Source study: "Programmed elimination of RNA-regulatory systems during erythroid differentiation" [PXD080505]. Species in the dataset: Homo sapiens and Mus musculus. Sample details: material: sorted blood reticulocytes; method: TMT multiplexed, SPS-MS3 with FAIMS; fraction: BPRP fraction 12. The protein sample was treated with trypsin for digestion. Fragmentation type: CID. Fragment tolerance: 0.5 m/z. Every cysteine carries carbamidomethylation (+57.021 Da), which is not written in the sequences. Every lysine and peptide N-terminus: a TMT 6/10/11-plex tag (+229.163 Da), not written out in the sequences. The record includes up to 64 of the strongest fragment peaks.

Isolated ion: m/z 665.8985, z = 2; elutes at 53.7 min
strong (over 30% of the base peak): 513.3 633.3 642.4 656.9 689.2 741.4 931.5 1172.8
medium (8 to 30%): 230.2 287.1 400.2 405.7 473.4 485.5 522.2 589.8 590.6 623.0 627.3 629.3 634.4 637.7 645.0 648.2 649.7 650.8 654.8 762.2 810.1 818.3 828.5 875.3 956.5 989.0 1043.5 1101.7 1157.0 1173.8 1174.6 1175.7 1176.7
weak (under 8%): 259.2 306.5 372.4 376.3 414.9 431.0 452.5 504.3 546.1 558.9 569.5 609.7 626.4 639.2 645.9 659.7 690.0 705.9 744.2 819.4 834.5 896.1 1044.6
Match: GLLEVSQSLR (confidence 0.99)
PTMs: only the fixed ones; Precursor error: +0.4 ppm; Intensity explained: 43%; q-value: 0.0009; Taxon: Mus musculus; Neutral mass: 1329.782 Da; Order not fixed by the main ion series: L9-R10
Identified fragments: 259.2 -> a1; 287.1 -> b1; 372.4 -> a2; 400.2 -> b2; 513.3 -> b3; 642.4 -> b4; 656.9 -> precursor-H2O++; 689.2 -> y6; 741.4 -> b5; 818.3 -> y7; 819.4 -> y7 isotope; 828.5 -> b6; 931.5 -> y8; 956.5 -> b7; 1043.5 -> b8